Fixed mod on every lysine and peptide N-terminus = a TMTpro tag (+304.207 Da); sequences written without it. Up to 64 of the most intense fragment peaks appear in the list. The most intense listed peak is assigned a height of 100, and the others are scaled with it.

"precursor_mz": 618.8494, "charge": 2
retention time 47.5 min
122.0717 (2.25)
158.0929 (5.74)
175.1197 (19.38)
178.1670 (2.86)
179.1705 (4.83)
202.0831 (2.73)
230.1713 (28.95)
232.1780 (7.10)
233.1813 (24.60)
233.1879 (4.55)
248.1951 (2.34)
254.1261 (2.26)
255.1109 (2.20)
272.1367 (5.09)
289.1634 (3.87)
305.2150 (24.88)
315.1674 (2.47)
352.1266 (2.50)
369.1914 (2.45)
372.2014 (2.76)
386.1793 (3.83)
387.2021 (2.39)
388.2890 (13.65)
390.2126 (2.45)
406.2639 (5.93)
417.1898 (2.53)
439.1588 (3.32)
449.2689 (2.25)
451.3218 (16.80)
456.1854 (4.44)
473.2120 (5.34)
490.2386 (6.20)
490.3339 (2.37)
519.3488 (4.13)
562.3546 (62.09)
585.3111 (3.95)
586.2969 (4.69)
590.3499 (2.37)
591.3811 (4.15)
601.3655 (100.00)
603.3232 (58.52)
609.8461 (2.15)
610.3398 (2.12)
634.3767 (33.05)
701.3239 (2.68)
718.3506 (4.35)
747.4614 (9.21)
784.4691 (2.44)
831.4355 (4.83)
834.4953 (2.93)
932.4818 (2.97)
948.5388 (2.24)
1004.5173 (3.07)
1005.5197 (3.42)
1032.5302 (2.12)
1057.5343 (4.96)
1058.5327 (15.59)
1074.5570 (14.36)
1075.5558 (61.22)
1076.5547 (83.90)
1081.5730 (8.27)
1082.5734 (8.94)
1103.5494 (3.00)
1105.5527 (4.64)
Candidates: {"TLDISNNR": "99%"}
Mods: only the fixed ones
Formula: C45[13C]7H90N14[15N]2O18
Monoisotopic mass: 1235.6795 Da
Mass error: +3.9 ppm
Intensity explained: 29%
Protein match: Oligodendrocyte-myelin glycoprotein (Omg, Q63912)
Species: Mus musculus
Labelled peaks:
y5	603.3232
b3	634.3767
whole tag	305.2150
y1	175.1197
b4	747.4614
y4	490.2386
b1	406.2639
y1-NH3	158.0929
y4-NH3	473.2120
y2-NH3	272.1367
y7	831.4355
y5-NH3	586.2969
y6	718.3506
b2	519.3488
y5-H2O	585.3111
y2	289.1634
y3-NH3	386.1793
b5	834.4953
y6-NH3	701.3239
internal ISN	315.1674
b6	948.5388
prec-H2O++	609.8461
prec-NH3++	610.3398

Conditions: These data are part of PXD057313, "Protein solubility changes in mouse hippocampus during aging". Source species: Mus musculus. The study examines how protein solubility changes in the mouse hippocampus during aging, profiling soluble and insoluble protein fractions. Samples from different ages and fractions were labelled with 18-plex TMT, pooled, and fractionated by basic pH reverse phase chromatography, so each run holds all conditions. Hippocampal tissue fractions run on short gels, in-gel trypsin digestion, TMT18-plex labelling, pooled, basic pH RP fractionation, nano C18 90 min gradient LC-MS/MS on Orbitrap Exploris 480, data-dependent HCD. Recorded for this sample: run type: fraction series; material: hippocampus; fraction: 40. The enzyme used for digestion was trypsin. MS/MS on Orbitrap Exploris 480, fragmentation by HCD.